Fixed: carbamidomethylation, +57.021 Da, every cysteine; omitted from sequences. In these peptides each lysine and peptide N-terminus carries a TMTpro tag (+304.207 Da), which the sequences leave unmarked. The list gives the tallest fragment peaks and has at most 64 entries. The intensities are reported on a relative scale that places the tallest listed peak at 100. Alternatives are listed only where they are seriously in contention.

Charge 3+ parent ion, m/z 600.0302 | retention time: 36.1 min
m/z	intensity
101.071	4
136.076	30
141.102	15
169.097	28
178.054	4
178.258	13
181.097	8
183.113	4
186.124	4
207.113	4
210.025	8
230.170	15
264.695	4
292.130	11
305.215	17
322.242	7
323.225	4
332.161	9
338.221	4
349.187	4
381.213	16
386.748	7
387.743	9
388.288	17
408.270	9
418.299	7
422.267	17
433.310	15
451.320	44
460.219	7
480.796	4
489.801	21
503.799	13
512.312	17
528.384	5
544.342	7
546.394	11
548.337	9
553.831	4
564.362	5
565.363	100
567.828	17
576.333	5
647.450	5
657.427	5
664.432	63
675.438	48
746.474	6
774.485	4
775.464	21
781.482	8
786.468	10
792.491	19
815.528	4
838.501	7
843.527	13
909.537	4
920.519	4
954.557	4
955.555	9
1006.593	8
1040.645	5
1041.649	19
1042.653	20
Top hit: IVASSAMGLVNK (prob. 0.90)
Mods: only the fixed ones
Chemical formula: C67[13C]14H142N16[15N]4O22S
Theoretical neutral mass: 1797.0679 Da
Intensity explained: 36%
Bond coverage: 5 of 11
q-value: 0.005
From protein: Histone-lysine N-methyltransferase ASH1L (Ash1l, Q99MY8)
Assigned peaks: y2 565.36; y3 664.43; b4 675.44; y1 451.32; tag ion 305.22; y1-H2O 433.31; y2-NH3 548.34; b1 418.30; b4-H2O 657.43

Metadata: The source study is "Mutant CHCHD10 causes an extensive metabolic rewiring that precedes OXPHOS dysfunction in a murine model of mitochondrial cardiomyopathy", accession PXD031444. The sample derives from Mus musculus. The sample: material: heart. Digestion was done with trypsin. Spectra were recorded on Orbitrap Fusion Lumos using HCD fragmentation.